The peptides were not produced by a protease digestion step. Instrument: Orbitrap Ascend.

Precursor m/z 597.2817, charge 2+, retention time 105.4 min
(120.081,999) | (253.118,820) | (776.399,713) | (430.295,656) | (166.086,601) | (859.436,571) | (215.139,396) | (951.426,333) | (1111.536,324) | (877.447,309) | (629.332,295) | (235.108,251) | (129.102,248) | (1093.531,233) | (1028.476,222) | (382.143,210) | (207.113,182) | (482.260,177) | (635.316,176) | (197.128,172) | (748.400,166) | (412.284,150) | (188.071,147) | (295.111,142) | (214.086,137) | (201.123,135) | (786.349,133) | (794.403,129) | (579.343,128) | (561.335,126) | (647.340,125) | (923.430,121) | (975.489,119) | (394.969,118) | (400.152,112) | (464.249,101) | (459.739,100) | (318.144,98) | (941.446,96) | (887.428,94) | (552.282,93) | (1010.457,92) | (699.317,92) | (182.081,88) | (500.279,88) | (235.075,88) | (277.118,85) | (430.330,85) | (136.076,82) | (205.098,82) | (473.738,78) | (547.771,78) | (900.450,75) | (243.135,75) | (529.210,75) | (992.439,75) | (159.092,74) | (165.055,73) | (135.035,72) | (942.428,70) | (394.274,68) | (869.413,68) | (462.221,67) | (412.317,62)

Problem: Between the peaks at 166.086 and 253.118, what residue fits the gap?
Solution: The step is 87.032; serine (S) has residue mass 87.032 and matches it.

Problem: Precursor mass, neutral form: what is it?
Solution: 1192.549 Da, calculated as (m/z − 1.00728) × 2.

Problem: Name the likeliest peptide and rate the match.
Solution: ELKEFFM(ox)SF
Certainty: firm, 99%
Close rivals: n/a

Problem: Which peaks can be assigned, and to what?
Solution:
166.09,y1 +F
253.12,y2 +S
400.15,y3 +M(ox)
951.43,y7
243.14,b2 +EL
500.28,b4 +KE
647.34,b5 +F
794.40,b6 +F
941.45,b7 +M(ox)
1028.48,b8 +S
235.11,y2-H2O
382.14,y3-H2O
529.21,y4-H2O
887.43,y7-CH4SO
482.26,b4-H2O
629.33,b5-H2O
776.40,b6-H2O
877.45,b7-CH4SO
923.43,b7-H2O
462.22,b7-H2O²⁺
1010.46,b8-H2O
215.14,a2
235.08,internal M(ox)S
277.12,internal EF
295.11,internal FM(ox)
552.28,internal KEFF
120.08,imm F

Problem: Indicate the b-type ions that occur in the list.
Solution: b2, b4, b5, b6, b7 and b8.

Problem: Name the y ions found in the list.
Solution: y1, y2, y3 and y7.

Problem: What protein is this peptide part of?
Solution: Ras GTPase-activating protein-binding protein 2 (G3BP2, Q9UN86), residues 346 to 354.

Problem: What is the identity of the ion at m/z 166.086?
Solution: Peak m/z 166.086 -> y1: the last residue (F), charge 1+.